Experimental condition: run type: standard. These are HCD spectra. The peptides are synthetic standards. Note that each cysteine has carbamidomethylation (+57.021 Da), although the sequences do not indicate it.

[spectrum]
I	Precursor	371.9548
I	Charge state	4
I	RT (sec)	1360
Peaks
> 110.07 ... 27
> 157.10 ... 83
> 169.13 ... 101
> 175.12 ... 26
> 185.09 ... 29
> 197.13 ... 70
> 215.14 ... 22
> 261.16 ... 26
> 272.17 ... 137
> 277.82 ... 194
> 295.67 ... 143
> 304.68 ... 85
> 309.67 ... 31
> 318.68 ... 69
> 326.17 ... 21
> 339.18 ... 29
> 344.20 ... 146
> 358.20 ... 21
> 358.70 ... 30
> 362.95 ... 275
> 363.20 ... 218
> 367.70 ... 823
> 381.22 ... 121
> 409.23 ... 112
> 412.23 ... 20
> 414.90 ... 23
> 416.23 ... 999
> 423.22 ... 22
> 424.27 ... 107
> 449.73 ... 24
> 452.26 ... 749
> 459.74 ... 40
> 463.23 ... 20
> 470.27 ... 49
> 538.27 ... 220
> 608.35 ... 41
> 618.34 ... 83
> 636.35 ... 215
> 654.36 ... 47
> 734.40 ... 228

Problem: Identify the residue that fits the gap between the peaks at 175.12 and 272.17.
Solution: Measured gap 97.05 versus residue mass 97.05: a match to proline (P).

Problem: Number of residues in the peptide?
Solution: Number of residues: 13.

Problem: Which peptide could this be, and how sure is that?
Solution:
  ELRAPSPPVEHPR	0.99

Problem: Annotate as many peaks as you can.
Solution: {"110.07": "immonium H", "157.10": "internal-PS-CO", "169.13": "internal-PV-CO", "175.12": "y_1", "185.09": "internal-PS", "197.13": "internal-PV", "215.14": "a_2", "272.17": "y_2", "277.82": "y_7+++", "318.68": "b_6-H2O++", "326.17": "internal-PVE", "339.18": "y_9+++", "358.70": "y_6-H2O++", "367.70": "y_6++", "381.22": "b_3-H2O", "409.23": "y_3", "412.23": "internal-RAPS", "414.90": "y_11+++", "416.23": "y_7++", "423.22": "internal-PPVE", "452.26": "b_4-H2O", "459.74": "y_8++", "463.23": "internal-PVEH", "470.27": "b_4", "538.27": "y_4", "636.35": "b_6-H2O", "654.36": "b_6", "734.40": "y_6"}

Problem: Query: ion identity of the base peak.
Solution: m/z: 416.23 | Ion: y_7++ | Description: the last 7 residues (PPVEHPR), charge 2+